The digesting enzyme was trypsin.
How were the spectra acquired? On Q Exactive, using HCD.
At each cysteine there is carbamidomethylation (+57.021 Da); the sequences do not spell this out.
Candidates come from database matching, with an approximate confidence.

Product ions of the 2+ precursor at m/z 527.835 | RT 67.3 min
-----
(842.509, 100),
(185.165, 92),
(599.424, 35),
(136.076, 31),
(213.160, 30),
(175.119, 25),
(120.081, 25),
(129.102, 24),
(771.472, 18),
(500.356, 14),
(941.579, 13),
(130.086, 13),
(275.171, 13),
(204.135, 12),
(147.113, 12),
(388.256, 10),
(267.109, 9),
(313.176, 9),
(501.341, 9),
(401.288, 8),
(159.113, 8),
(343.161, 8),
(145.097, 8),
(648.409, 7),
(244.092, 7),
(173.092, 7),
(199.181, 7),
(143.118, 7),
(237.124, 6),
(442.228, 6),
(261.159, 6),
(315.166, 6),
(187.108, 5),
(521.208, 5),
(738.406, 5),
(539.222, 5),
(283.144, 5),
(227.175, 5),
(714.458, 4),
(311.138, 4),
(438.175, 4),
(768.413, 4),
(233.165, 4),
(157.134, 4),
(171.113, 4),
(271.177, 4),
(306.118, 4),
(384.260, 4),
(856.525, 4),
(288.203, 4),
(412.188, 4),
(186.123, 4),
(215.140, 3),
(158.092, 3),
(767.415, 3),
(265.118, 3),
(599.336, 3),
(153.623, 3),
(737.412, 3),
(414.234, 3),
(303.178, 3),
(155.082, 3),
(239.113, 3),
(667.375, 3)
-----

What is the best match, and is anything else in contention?
IVAGDVVIIR - near certain

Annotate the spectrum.
143.12,int VA-CO
158.09,y1-NH3
171.11,int VA
175.12,y1
185.17,a2
199.18,int II-CO
213.16,b2
227.18,int II
244.09,int AGD
271.18,y2-NH3
288.20,y2
343.16,int VAGD
384.26,y3-NH3
401.29,y3
500.36,y4
599.42,y5
714.46,y6
771.47,y7
842.51,y8
941.58,y9

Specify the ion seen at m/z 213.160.
mz=213.160; ion=b2; description=the first 2 residues (IV), charge 1+

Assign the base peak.
m/z 842.509 corresponds to y8, i.e. the last 8 residues (AGDVVIIR), charge 1+.

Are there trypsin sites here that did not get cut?
Missed cleavages: none.

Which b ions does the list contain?
b2.